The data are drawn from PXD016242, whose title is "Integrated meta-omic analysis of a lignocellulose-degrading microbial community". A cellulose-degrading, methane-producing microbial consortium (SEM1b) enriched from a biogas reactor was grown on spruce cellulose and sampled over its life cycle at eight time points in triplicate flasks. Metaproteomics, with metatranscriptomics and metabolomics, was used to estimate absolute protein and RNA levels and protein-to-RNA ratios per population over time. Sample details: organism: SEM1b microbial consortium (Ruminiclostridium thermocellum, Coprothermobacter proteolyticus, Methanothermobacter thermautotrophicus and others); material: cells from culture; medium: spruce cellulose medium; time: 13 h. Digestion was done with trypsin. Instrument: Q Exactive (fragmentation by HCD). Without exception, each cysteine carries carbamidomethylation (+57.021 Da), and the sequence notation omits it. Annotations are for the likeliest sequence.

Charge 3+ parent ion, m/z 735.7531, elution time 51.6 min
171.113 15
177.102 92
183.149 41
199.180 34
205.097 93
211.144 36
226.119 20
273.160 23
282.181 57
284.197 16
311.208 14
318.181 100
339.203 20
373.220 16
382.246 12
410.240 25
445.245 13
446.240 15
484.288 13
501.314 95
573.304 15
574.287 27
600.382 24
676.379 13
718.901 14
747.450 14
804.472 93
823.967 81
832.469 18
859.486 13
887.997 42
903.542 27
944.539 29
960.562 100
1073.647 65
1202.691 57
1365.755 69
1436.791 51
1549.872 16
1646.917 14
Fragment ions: 903.542 is y8, 960.562 is y9 +G, 1073.647 is y10 +L, 1202.691 is y11 +E, 1365.755 is y12 +Y, 1436.791 is y13 +A, 718.901 is y13(2+), 1549.872 is y14 +I, 1646.917 is y15 +P, 823.967 is y15(2+), 859.486 is y16(2+) +A, 887.997 is y17(2+) +G, 944.539 is y18(2+) +I, 205.097 is b2 +GF, 318.181 is b3 +I, 177.102 is a2, 171.113 is int IG, 183.149 is int PI-CO, 211.144 is int PI, 226.119 is int GAP, 282.181 is int API, 284.197 is int IIG, 339.203 is int IGAP, 445.245 is int PIAY, 574.287 is int PIAYE
Candidate peptides:
1. GFIIGAPIAYELGAGFVP[Oxidation]IRK	65%